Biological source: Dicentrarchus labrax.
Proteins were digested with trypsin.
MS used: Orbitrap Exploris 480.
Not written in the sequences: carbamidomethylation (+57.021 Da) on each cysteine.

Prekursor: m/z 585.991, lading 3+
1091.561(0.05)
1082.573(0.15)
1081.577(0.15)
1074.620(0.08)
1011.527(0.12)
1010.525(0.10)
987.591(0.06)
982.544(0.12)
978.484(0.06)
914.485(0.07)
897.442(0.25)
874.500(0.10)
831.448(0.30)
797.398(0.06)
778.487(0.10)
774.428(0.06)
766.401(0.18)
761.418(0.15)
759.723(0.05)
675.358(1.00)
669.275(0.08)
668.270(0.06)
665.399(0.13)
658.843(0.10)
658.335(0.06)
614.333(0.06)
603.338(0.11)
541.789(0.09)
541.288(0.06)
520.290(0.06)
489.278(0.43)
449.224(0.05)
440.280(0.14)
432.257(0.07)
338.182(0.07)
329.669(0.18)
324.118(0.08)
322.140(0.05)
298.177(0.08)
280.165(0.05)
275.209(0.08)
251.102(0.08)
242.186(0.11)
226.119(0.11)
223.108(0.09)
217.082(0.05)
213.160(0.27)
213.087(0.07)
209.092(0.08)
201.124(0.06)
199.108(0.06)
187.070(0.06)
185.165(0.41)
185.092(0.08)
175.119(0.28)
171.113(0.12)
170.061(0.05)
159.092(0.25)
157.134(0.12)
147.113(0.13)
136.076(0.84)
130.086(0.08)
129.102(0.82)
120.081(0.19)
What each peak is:
175.119: y1
432.257: y4
489.278: y5
675.358: y6
338.182: y6^2+
774.428: y7
831.448: y8
978.484: y9
1091.561: y10
658.843: y12^2+
242.186: b2
665.399: b6
778.487: b7
982.544: b9
658.335: y6-17
329.669: y6-17^2+
914.485: y9-64
159.092: immonium W
Sequences that fit:
1) KLPTPQLM[Oxidation]GVWGSAVR	almost certain, 99%
PTMs: oxidation on M8
Calculated monoisotopic mass: 1754.9502 Da
Backbone bonds with an ion: 10 of 15
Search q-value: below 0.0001
Order not fixed by the main ion series: K1-L2, P3-T4, P5-Q6, S13-V15